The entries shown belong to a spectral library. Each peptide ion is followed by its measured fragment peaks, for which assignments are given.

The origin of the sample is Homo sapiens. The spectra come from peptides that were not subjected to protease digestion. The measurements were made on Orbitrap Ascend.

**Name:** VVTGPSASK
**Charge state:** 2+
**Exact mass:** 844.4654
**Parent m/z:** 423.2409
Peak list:
112.05; 1
128.11; 2
130.09; 1 "y1-17"
136.08; 8
147.11; 1 "y1"
159.11; 4
171.15; 11 "a2"
173.13; 44
199.14; 2 "b2"
201.12; 2
204.13; 2
233.09; 1
251.10; 2
257.20; 6
279.10; 2
291.17; 1
356.85; 1
396.19; 1
489.27; 2 "y5"
517.26; 2
546.29; 2 "y6"
547.33; 1
575.33; 3
629.33; 1 "y7-18"
644.35; 1
647.34; 27 "y7"
660.41; 4
662.36; 1
703.42; 1
728.39; 1 "y8-18"
746.40; 3 "y8"
772.44; 7
777.38; 1
790.45; 31
827.46; 2
845.43; 1
845.50; 1
865.42; 1
887.45; 2
905.48; 17
940.45; 5
1050.52; 14
1068.54; 100
1181.63; 5
//
Match confidence: probable
Other contenders: VVTGGKVAD (outside chance)

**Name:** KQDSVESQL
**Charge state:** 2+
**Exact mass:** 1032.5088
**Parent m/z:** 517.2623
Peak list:
113.07; 6
120.08; 5
129.10; 28
131.08; 10
132.10; 11 "y1"
133.09; 5
136.08; 10
147.11; 20
153.07; 5
155.07; 15
157.10; 6
159.08; 6
159.09; 4
159.11; 8
171.11; 4
173.09; 4
174.13; 6
181.06; 6
183.15; 7
186.12; 4
197.13; 7
199.07; 5
199.10; 5
201.12; 9
216.10; 19
221.08; 7
224.10; 4
226.12; 5
239.15; 6 "b2-18"
242.15; 6 "y2-18"
243.13; 15 "y2-17"
259.17; 16
260.20; 7
283.13; 5
288.10; 9
303.11; 7
306.11; 4
310.18; 16
325.69; 9
327.13; 4
330.17; 18 "y3-17"
344.17; 6 "b6(2+)"
345.14; 4 "internal ESQ"
345.25; 11
347.19; 5 "y3"
355.68; 9
356.43; 4
360.67; 4
369.68; 4
378.68; 7 "b7-18(2+)"
387.19; 8
387.69; 5 "b7(2+)"
389.15; 7
394.39; 5
397.20; 13
399.20; 7
400.24; 11
406.21; 12
423.26; 7
438.20; 14
441.21; 6 "b4-18"
454.22; 5
459.22; 12 "b4"
467.23; 5
491.24; 5
494.75; 4
497.22; 5
499.27; 8
507.76; 6
508.23; 29
508.74; 12
540.28; 6 "b5-18"
558.29; 41 "b5"
560.39; 9
617.56; 5
627.32; 29
628.33; 13
664.37; 29
665.30; 7
669.32; 5 "b6-18"
687.33; 61 "b6"
688.42; 8
689.43; 15
710.35; 9
728.37; 70
756.35; 14 "b7-18"
762.30; 10
773.38; 6
774.37; 12 "b7"
805.39; 8
811.40; 35
817.49; 11
847.48; 8
857.40; 41
875.40; 49
884.41; 14 "b8-18"
902.43; 34 "b8"
951.46; 42
998.48; 32
1033.58; 100
//
Match confidence: probable

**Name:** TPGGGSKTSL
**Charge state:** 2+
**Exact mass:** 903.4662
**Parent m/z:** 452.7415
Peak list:
117.07; 2
127.09; 3
129.10; 13
130.09; 4
132.10; 2 "y1"
139.09; 1
145.06; 1
145.10; 2
147.11; 6
153.10; 2
155.08; 2
157.10; 4
159.11; 3
161.09; 1
167.12; 2
169.06; 2
169.13; 8
171.11; 16 "a2"
173.09; 1
173.13; 2
181.10; 1 "b2-18"
186.09; 1
189.09; 2
197.13; 3
199.11; 8 "b2"
201.12; 1 "y2-18"
212.10; 1 "internal PGG"
214.08; 7
216.13; 4
219.13; 6 "y2"
234.15; 8
238.12; 2 "b3-18"
240.13; 2
256.13; 3 "b3"
257.16; 2
258.15; 5
266.15; 8
268.17; 4
275.17; 3
284.16; 2
300.67; 1
327.66; 2
331.14; 1
336.18; 3
336.67; 2
369.19; 4
378.19; 1 "b9-18(2+)"
379.21; 2
396.20; 2
399.21; 3
403.24; 5
406.21; 7
430.26; 4
431.23; 1
448.28; 2 "y4"
460.22; 2
475.30; 1
477.25; 29
484.25; 2 "internal PGGGSK"
488.25; 5
502.24; 30
504.24; 1
519.21; 2
527.27; 2
537.31; 1
545.27; 1
557.27; 1
575.28; 4
576.32; 18
585.30; 4 "b7"
592.33; 2 "y6"
598.33; 5
600.34; 2
614.30; 1
634.37; 7
642.34; 5
649.35; 9 "y7"
656.35; 2
670.34; 6
671.35; 6
673.37; 93
683.35; 1
688.36; 3 "y8-18"
690.34; 6
705.38; 1
706.37; 45 "y8"
725.36; 4
729.37; 3
739.35; 3
742.39; 29
755.37; 1 "b9-18"
757.37; 5
760.40; 18
773.38; 8 "b9"
775.38; 3
785.42; 5 "y9-18"
803.43; 100 "y9"
868.45; 3
886.46; 13
904.47; 59 "precursor"
//
Match confidence: secure

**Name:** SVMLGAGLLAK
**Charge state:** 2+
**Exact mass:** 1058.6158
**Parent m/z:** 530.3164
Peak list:
113.07; 2
119.05; 6
120.08; 27
123.04; 5
129.10; 8 "y1-18"
132.10; 5
133.09; 14
136.08; 34
147.04; 4
147.11; 3 "y1"
155.07; 4
159.11; 32 "a2"
165.05; 31
173.13; 5
177.11; 3
182.08; 52
183.08; 2
185.17; 2
187.09; 11
187.11; 8 "b2"
187.14; 4
191.12; 5
195.12; 3
207.11; 37
215.14; 2
217.14; 10
218.15; 2 "y2"
219.11; 3
229.16; 3
233.17; 2
235.09; 11
235.11; 3
237.12; 2
239.15; 3
243.12; 2
243.14; 3
244.09; 2
244.17; 7
245.13; 4
263.09; 3
265.12; 5
273.13; 5
283.13; 31
283.18; 4
318.15; 6 "b3"
329.15; 2
331.24; 3 "y3"
374.73; 2
400.04; 2
416.25; 2
420.62; 2
421.24; 3
425.76; 2
430.25; 3
437.27; 5 "y9(2+)"
439.25; 4
462.25; 7
501.34; 5 "y5"
507.74; 2
512.19; 3
546.28; 2
548.34; 3
572.38; 5 "y6"
575.33; 6
621.10; 3
629.40; 46 "y7"
645.36; 5
650.35; 11
662.36; 11
663.37; 21
703.35; 4
742.48; 25 "y8"
746.44; 6
747.46; 12
748.46; 31
775.45; 16
776.45; 76
782.45; 4
797.42; 20
805.47; 6
815.45; 5
823.47; 6
824.47; 37 "b9-18"
832.48; 4
833.47; 21
838.36; 3
849.51; 24
858.49; 3
859.49; 30
873.52; 48 "y9"
876.50; 17
877.50; 87
879.49; 4
902.44; 6
912.50; 8
925.49; 10
928.46; 6
970.44; 3
1040.56; 23
1058.49; 100
//
Match confidence: secure